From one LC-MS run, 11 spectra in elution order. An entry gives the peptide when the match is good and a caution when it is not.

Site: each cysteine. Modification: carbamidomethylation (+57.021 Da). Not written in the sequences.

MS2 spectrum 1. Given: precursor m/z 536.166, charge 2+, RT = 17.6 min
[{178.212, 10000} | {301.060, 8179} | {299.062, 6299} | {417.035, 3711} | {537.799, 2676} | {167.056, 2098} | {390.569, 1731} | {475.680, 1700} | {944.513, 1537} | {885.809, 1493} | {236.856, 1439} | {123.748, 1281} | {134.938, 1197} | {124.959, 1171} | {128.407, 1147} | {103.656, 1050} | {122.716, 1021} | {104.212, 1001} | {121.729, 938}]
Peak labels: none made
Call: unassigned
Precursor neutral mass: 1070.317 Da

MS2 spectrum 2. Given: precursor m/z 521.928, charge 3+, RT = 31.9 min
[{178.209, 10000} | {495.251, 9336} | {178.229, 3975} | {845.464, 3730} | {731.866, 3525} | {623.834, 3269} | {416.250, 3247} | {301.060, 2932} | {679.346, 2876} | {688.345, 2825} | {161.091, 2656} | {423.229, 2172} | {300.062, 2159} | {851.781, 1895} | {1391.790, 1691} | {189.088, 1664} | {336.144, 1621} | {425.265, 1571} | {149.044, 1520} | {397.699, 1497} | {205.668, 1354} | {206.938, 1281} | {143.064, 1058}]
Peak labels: 731.866 (y12(2+)), 623.834 (y10(2+)), 416.250 (y4), 679.346 (y11-H2O(2+)), 688.345 (y11(2+)), 161.091 (a2), 189.088 (b2)
Call: TSEAK[GG]KEEMPATK
Confidence: 50%
Could also be: TSEAKK[GG]EEMPATK, probability 40%
Too few site-determining ions to place the modification firmly.
Protein match: Nuclear pore complex protein Nup153 (NUP153, P49790)
Precursor neutral mass: 1562.762 Da

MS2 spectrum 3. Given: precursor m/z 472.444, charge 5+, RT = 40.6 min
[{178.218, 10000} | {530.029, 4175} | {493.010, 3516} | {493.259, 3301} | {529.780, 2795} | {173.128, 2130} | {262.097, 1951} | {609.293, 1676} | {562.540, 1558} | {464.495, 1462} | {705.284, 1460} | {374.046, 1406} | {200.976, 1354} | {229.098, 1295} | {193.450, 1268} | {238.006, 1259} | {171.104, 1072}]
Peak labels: none made
Call: none found
Precursor neutral mass: 2357.184 Da

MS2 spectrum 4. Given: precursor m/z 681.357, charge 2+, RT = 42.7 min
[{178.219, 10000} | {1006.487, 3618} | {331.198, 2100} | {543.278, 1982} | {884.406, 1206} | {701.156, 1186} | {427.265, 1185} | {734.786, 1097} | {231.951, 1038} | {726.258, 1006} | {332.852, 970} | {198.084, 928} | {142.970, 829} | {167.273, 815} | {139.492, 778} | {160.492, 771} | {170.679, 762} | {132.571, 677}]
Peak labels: 1006.487 (y10), 331.198 (y3), 543.278 (y5), 427.265 (b3)
Call: K[GG]LASAAYPDPSK
Confidence: 90%
Could also be: n/a
Intensity explained: 29%
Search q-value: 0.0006
Protein match: Tyrosine--tRNA ligase, cytoplasmic (YARS1, P54577)
Precursor neutral mass: 1360.699 Da

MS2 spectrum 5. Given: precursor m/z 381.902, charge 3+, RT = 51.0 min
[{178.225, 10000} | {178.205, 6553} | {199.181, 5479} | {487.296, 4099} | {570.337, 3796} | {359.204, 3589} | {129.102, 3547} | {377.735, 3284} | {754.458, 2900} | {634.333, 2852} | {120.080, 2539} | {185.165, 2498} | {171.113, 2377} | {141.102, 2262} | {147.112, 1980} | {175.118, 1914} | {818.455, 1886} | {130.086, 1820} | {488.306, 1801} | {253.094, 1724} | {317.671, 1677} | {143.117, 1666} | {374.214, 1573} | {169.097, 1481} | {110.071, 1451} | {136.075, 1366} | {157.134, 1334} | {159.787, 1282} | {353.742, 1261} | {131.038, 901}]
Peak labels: 199.181 (a2), 487.296 (y4), 570.337 (y5-CH4SO), 359.204 (y3), 754.458 (y7-CH4SO), 634.333 (y5), 175.118 (y1), 818.455 (y7), 317.671 (y5(2+)), 374.214 (y6(2+))
Call: LIVALM[Oxidation]KPSR
Confidence: 95%
Could also be: n/a
Intensity explained: 37%
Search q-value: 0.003
Protein match: Annexin A5 (ANXA5, P08758)
Precursor neutral mass: 1142.684 Da

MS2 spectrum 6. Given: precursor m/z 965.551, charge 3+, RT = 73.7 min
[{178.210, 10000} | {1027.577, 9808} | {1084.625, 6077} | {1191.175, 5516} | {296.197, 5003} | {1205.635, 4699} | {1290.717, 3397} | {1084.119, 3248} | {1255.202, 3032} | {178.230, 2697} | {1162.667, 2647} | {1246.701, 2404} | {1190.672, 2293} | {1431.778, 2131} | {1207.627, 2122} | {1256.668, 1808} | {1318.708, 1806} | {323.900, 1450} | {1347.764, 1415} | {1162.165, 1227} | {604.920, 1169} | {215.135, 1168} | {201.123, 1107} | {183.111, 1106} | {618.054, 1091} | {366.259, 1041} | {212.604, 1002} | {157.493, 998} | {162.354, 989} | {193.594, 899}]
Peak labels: none made
Call: no confident match
Precursor neutral mass: 2893.631 Da

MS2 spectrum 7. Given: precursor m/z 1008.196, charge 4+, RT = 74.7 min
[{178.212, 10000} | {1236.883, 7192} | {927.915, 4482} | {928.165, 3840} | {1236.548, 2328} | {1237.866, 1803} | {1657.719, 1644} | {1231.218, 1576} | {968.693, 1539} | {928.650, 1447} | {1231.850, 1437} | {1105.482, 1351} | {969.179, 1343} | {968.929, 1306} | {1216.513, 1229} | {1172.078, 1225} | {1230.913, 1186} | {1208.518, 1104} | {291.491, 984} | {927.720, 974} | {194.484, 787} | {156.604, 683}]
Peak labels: none made
Call: unknown
Precursor neutral mass: 4028.755 Da

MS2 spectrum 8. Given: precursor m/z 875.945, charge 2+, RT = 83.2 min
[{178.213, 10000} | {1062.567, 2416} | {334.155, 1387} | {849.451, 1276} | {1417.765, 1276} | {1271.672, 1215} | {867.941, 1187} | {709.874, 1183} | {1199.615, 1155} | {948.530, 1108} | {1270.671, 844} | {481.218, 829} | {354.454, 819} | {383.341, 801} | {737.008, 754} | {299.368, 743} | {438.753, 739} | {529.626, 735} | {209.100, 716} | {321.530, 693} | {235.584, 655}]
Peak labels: 1062.567 (y9), 334.155 (b2), 849.451 (y7), 1271.672 (y11 iso1), 1199.615 (y10), 948.530 (y8), 1270.671 (y11), 481.218 (b3)
Call: FWFAHNVLFNVSNR
Confidence: 90%
Could also be: n/a
Intensity explained: 34%
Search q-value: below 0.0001
Protein match: Ubiquitin carboxyl-terminal hydrolase 9X (USP9X, Q93008)
Precursor neutral mass: 1749.875 Da

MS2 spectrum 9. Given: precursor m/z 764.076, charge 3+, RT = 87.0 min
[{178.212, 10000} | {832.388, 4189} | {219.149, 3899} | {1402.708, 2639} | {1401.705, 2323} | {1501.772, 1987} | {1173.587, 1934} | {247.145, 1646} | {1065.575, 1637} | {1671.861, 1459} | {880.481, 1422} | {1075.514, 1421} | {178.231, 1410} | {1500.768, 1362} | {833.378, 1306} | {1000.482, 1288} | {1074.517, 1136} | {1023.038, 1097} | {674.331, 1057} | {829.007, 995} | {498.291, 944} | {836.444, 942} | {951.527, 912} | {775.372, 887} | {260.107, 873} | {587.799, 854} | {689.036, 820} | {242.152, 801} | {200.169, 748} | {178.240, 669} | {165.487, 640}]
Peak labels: none made
Call: none found
Precursor neutral mass: 2289.206 Da

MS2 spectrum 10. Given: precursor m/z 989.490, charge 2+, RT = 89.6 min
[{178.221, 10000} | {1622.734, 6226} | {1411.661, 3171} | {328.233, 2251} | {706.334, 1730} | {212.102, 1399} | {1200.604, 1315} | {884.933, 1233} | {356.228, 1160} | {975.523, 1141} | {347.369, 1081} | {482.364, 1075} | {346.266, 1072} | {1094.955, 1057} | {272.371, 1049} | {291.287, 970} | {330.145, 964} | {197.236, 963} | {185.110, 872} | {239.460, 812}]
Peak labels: 1622.734 (y13), 1411.661 (y11), 328.233 (a2), 706.334 (y11(2+)), 356.228 (b2)
Call: K[GG]IPNPDFFEDLEPFR
Confidence: 60%
Could also be: n/a
Precursor neutral mass: 1976.965 Da

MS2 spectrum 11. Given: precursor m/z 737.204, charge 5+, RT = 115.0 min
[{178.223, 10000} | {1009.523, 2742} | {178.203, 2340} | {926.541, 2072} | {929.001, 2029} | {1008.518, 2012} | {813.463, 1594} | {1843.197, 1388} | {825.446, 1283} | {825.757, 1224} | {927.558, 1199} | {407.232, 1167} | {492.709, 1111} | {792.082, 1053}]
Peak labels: 926.541 (b10), 1008.518 (y19(2+)), 813.463 (b9), 407.232 (b9(2+)), 792.082 (y23(3+))
Call: SRGALGSIALLGLVGTTVCSAFQHLGWVKSGLGSGPK
Confidence: 60%
Could also be: n/a
Precursor neutral mass: 3680.984 Da

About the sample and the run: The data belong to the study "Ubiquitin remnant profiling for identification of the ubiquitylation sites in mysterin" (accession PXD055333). The sample was obtained from Homo sapiens. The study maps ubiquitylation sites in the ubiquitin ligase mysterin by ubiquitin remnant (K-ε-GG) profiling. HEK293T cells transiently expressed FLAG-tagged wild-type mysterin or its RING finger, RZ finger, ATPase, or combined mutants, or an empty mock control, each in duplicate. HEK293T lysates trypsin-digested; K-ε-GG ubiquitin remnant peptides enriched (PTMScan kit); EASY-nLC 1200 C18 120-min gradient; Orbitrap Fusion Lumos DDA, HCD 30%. The sample: strain: HEK293T; material: cells; genotype: mysterin RING finger and RZ finger mutant (H4014N/H4509A) overexpression; extract: K-ε-GG ubiquitin remnant peptide enrichment. The enzyme used for digestion was trypsin. Acquisition details: instrument Orbitrap Fusion Lumos, fragmentation HCD.